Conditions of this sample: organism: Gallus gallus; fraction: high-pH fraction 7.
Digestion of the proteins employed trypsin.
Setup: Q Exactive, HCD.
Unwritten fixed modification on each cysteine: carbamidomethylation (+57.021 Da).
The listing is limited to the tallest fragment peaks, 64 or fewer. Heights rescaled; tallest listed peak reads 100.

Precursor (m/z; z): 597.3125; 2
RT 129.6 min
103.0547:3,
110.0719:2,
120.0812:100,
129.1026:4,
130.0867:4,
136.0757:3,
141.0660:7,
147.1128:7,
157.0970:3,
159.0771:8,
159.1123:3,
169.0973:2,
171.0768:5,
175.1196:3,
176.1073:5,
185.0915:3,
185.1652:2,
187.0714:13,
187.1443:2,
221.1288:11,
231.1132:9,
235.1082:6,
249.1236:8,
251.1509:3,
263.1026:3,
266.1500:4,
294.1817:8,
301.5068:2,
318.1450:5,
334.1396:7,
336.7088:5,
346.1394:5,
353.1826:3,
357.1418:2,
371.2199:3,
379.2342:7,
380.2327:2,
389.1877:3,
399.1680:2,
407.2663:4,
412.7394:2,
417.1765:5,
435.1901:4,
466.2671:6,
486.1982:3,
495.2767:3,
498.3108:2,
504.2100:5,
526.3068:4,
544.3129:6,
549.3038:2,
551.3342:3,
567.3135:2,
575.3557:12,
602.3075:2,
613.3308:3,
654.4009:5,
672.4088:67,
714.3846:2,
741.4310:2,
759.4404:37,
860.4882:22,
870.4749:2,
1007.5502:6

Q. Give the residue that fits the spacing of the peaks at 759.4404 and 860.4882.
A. Subtraction gives 101.0478, which matches the residue mass of threonine (T) (101.0477).

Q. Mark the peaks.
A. 120.0812 = immonium F; 129.1026 = y1-18; 130.0867 = y1-17; 147.1128 = y1; 157.0970 = SP-28 internal; 159.0771 = a2; 169.0973 = PA internal; 185.0915 = SP internal; 187.0714 = b2; 221.1288 = FT-28 internal; 231.1132 = FT-18 internal; 235.1082 = DF-28 internal; 249.1236 = FT internal; 263.1026 = DF internal; 266.1500 = PPA internal; 294.1817 = y2; 334.1396 = b3; 336.7088 = y6^2; 353.1826 = SPPA internal; 371.2199 = y7-18^2; 379.2342 = PPAL internal; 407.2663 = y3; 417.1765 = b4-18; 435.1901 = b4; 495.2767 = y9-18^2; 504.2100 = b5-18; 526.3068 = PPALF internal; 575.3557 = y5; 672.4088 = y6; 741.4310 = y7-18; 759.4404 = y7; 860.4882 = y8; 1007.5502 = y9

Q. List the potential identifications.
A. ADFTSPPALFK, 99%

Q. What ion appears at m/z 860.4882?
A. At m/z 860.4882 the ion is y8, which denotes the last 8 residues (TSPPALFK), charge 1+.

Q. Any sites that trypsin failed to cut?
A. The peptide contains none.

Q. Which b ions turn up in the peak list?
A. b2, b3 and b4.